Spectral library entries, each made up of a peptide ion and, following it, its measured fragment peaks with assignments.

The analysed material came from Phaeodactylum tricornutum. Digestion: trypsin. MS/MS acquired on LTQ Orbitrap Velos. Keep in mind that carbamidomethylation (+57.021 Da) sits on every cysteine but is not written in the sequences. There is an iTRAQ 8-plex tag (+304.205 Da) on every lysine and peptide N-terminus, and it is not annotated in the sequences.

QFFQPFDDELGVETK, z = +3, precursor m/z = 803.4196
101.071 2 imm. Q
102.055 5 imm. E
129.102 5 internal-GV-CO
136.075 2
141.093 6
143.101 3
147.110 7
157.097 5 internal-GV
161.110 3
175.119 3
201.184 8
203.184 5
205.190 5
217.134 8 internal-PF-CO
219.194 14
221.194 7
223.201 5
229.119 3 internal-VE
231.061 3 internal-DD
245.077 4 internal-DE
245.129 4 internal-PF
255.086 6
276.134 3 internal-FQ
305.209 9 whole tag
322.234 9
360.104 5 internal-DDE
360.155 14 internal-PFD
428.235 4
433.268 28 b1
451.315 26 y1
475.183 26 internal-PFDD
531.412 2
532.415 4
552.363 35 y2
576.229 7
580.336 19 b2
586.214 3
604.225 21 internal-PFDDE
663.395 8 y3-H2O
681.405 42 y3
694.920 2
699.413 5 a3
727.404 26 b3
744.431 3
747.430 3
774.335 3
780.476 11 y4
781.489 3
781.739 4
819.484 3 y5-H2O
827.469 9 a4
837.496 45 y5
854.459 3
855.463 100 b4
950.581 8 y6
1051.607 4
1052.122 3
1099.586 9 b6
1214.613 6 b7
1309.665 2 y9
1329.638 8 b8
1458.683 17 b9
1628.768 3 b11
1629.804 3
Confidence in the match: 99%

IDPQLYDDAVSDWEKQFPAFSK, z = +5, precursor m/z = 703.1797
101.071 6 imm. Q
136.076 33 imm. Y
141.102 6 internal-PA-CO
159.092 22 imm. W
169.097 13 internal-PA
205.191 5
219.194 12
221.194 6
223.201 14
226.119 17 internal-PQ
302.097 8 internal-DDA
305.208 16
316.167 6 internal-FPA
324.203 16
341.146 5 internal-DPQ
343.212 7 y3++
379.720 18
394.125 13 internal-YDD
401.168 7 internal-DDAV
418.293 28 b1
427.256 48 y5++
436.262 24
451.314 33 y1
465.163 7 internal-YDDA
500.790 11 y6++
517.794 5
533.320 86 b2
537.341 5
538.346 43 y2
561.361 10 internal-KQ
564.232 5
580.353 5
598.381 6
626.369 5
630.375 7 b3
632.818 11
654.322 5
668.335 9
669.419 5
685.414 33 y3
690.410 6 internal-EKQ
756.454 16 y4
758.431 76 b4
780.967 10 y8++
835.490 5 y5-H2O
836.498 5 y5-H2O 13C
837.482 5
845.491 6 y9++
853.504 100 y5
871.516 40 b5
887.450 8
894.922 5
938.529 5 y10++
939.028 6 y10++ 13C
950.490 8
951.470 5
957.450 8
1000.576 13 y6
1039.558 17 y12++
1078.542 11
1225.614 9
1226.601 5
1257.137 5
1335.671 8 b9
Confidence in the match: 99%

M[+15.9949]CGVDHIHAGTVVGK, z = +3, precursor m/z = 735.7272
110.071 90 imm. H
141.094 14
143.101 19
145.109 32
147.110 16
157.097 20 internal-GV
158.081 33
159.104 27
160.088 32
161.110 44
162.094 37
201.183 53
203.183 18
209.103 22 internal-HA
219.194 78
221.194 24
305.211 30 whole tag
451.315 25 y1
452.251 21 b1
475.118 14
478.731 23
496.730 38
508.338 62 y2
510.729 99 b6++
536.822 93 y8++
553.275 13
567.271 28 b7++
603.803 21
607.406 62 y3
621.805 28
635.800 60 b8++
639.321 13
661.893 14 y10++
671.320 30 b9++
671.890 41
699.833 14 b10++
700.335 14 b10++ 13C
703.876 59
703.978 19
704.381 60
706.471 25 y4
708.388 18
709.341 16
714.393 91 precursor-CH4SO+++
729.724 19 precursor-H2O+++
730.400 17
741.344 23 b11-H2O++
750.350 28 b11++
790.887 16 b12-H2O++
807.524 20 y5
819.391 33 b5-CH4SO
864.541 100 y6
883.394 43 b5
884.384 20
918.988 33
935.580 98 y7
950.985 29
956.456 32 b6-CH4SO
962.502 16
1020.453 55 b6
1069.532 19 b7-CH4SO
1072.640 48 y8
1133.541 45 b7
1134.528 22
Confidence in the match: 99%

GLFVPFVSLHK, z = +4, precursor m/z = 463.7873
110.071 2 imm. H
217.134 8 internal-PF-CO
219.149 2
219.195 2
245.128 12 internal-PF
294.691 5 y2++
305.208 2
311.696 2
344.197 5 internal-FVP
351.231 2 y3++
362.231 8 b1
377.898 24 y7+++
394.749 7 y4++
413.219 2
427.235 1
431.229 4 internal-PFVS
444.283 12 y5++
447.320 6 a2
451.315 11 y1
474.315 1
475.315 33 b2
516.320 1
517.817 12 y6++
526.305 3
544.313 2 internal-PFVSL
557.338 3 y7-H2O++
565.842 7
566.343 100 y7++
588.374 16 y2
594.389 9 a3
615.878 4 y8++
621.382 2
622.383 52 b3
681.371 1 internal-PFVSLH
693.457 1 a4
701.457 4 y3
721.452 11 b4
788.489 10 y4
827.478 2
887.556 3 y5
Confidence in the match: 99%

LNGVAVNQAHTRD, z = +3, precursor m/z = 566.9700
143.117 7
145.109 7
147.109 8
157.097 10 internal-GV
158.081 13
159.104 7
161.110 11
162.095 10
162.114 21
163.098 11
165.118 6
219.194 10
259.093 7
264.629 10 y4++
272.172 6
295.183 24
305.210 42 whole tag
330.719 6
344.716 30
376.245 7
380.235 37
381.224 10
391.193 20 y3
392.279 59
403.193 9
404.276 8
418.293 17 b1
419.253 8
421.200 28 y7++
429.769 12
463.255 28
468.273 14
470.734 19 y8++
486.789 6
502.289 9
503.248 11
506.252 19 y9++
522.631 16
528.253 33 y4
535.290 23
539.347 14
549.274 41
550.825 12
560.974 44 precursor-H2O+++
561.304 100 precursor-NH3+++
589.356 48 b3
599.290 36 y5
654.870 11 b10++
655.361 7
686.421 7
688.424 36 b4
697.855 7
698.359 11
727.347 26 y6
757.453 7
758.463 8
759.462 70 b5
828.498 25
841.391 62 y7
852.355 9
858.529 23 b6
940.460 22 y8
972.579 13 b7
1011.497 26 y9
Confidence in the match: 90%

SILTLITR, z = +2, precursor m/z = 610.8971
110.071 8
112.087 5 imm. R-NH3
141.094 6
143.101 6
145.108 8
147.109 5
158.092 12 y1-NH3
159.104 7
161.110 8
163.111 6
173.129 6
175.119 56 y1
197.128 5
201.123 10
201.184 31
203.183 11
205.190 10
215.139 15
219.194 18
221.194 6
259.140 18 y2-NH3
276.166 11 y2
287.143 5
305.210 8 whole tag
310.212 10 internal-ILT-H2O
314.206 7
328.222 7 internal-ILT
351.227 5
362.230 5
372.224 9 y3-NH3
374.231 16
389.250 7 y3
392.242 27 b1
397.245 16
415.255 9
426.300 9
444.311 31
451.318 12
468.272 13
487.312 5 b2-H2O
502.334 8 y4
505.325 17 b2
510.329 10
581.357 7
603.382 16 y5
618.409 15 b3
664.395 13
682.406 8
701.448 16 b4-H2O
716.466 21 y6
719.458 21 b4
814.540 5 b5-H2O
829.552 17 y7
832.543 9 b5
872.556 8
898.567 5
916.582 100
1002.602 9
1060.672 5
1072.667 9
1074.679 12
1076.685 18
1078.685 21
1080.694 11
Confidence in the match: 99%